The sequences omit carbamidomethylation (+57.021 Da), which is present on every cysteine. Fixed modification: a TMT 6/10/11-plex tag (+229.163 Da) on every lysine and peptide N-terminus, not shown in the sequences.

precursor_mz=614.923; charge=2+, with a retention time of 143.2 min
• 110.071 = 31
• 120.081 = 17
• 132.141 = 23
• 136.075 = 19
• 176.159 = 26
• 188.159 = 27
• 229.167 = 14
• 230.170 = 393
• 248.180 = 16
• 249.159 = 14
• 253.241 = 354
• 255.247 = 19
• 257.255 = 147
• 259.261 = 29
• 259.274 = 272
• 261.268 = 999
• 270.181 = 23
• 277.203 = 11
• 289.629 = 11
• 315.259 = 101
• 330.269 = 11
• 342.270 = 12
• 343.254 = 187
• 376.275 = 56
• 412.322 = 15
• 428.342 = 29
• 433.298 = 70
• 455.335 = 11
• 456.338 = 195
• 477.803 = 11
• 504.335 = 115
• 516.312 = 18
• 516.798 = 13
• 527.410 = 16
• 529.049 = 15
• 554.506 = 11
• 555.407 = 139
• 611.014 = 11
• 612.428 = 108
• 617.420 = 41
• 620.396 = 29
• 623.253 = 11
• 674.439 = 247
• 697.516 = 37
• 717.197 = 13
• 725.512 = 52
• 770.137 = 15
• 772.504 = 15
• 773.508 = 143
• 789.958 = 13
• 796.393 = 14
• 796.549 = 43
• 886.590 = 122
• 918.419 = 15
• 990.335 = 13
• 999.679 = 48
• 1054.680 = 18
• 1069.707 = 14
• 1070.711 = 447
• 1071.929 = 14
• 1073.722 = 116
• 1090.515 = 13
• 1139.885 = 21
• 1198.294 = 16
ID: LLVGLAGK
Confidence: very strong
Modified residues: only the fixed ones
Intensity explained: 41%
Protein: Uncharacterized protein (MGAL_10B092205B, A0A8B6BR46)
Measured neutral mass: 1227.831 Da
Residues whose order the peaks leave open: none
Peak labels: 376.275 y1 | 433.298 y2 | 504.335 y3 | 617.420 y4 | 674.439 y5 | 773.508 y6 | 886.590 y7 | 343.254 b1 | 456.338 b2 | 555.407 b3 | 612.428 b4 | 725.512 b5 | 796.549 b6 | 315.259 a1 | 428.342 a2 | 527.410 a3 | 697.516 a5 | 270.181 internal LVG | 230.170 tag ion

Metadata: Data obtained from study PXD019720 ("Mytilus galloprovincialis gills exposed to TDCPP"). The sample derives from Mytilus galloprovincialis. The sample: run type: fraction series; material: gills; mixed conditions: control, solvent control (acetone) and TDCPP 10 µg/L at 7 and 28 days; extract: high pH reversed-phase peptide fraction; fraction: fraction 8. Cleaved with trypsin. What were the spectra measured on? LTQ Orbitrap Elite.